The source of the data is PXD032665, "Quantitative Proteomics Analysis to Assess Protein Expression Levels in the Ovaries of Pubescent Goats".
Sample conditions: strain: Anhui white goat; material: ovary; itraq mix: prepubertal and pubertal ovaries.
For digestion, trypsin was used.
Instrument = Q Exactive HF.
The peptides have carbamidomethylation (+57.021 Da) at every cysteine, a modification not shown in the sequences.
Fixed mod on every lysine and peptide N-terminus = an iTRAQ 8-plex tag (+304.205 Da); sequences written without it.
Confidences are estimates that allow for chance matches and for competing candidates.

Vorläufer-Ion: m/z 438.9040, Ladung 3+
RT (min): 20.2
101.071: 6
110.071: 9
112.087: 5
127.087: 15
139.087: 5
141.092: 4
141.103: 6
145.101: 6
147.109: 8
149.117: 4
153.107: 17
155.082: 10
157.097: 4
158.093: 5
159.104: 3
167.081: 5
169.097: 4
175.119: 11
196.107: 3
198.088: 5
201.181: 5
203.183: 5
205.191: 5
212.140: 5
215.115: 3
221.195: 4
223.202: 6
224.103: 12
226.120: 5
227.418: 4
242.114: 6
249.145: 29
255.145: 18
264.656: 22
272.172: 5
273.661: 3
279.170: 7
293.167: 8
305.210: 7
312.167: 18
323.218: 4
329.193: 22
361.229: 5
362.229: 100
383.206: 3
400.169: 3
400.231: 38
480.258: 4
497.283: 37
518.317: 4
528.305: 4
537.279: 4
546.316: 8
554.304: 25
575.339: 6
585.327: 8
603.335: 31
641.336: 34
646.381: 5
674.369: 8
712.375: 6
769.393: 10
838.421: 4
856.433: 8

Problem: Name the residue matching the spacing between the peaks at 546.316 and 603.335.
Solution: The observed gap, 57.019, agrees with the residue mass of glycine (G), 57.021.

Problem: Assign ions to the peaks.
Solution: 112.087 R-NH3 immonium, 127.087 internal-GP-CO, 141.103 internal-PA-CO, 155.082 internal-GP, 158.093 y1-NH3, 169.097 internal-PA, 175.119 y1, 224.103 internal-PSG-H2O, 226.120 internal-GPA, 242.114 internal-PSG, 249.145 y5++, 255.145 y2-NH3, 272.172 y2, 312.167 y3-NH3, 329.193 y3, 362.229 b1, 383.206 y4-NH3, 400.231 y4, 480.258 y5-NH3, 497.283 y5, 528.305 b3-H2O, 537.279 y6-NH3, 546.316 b3, 554.304 y6, 585.327 b4-H2O, 603.335 b4, 641.336 y7, 646.381 a5, 674.369 b5, 712.375 y8, 769.393 y9, 838.421 y10-H2O, 856.433 y10

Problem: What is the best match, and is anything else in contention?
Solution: GPSGASGPAGPR (prob. 99%)

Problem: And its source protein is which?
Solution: Collagen alpha-1(I) chain (A0A8C2SF20), residues 1129 to 1140 (other genes whose proteins hold it: 1).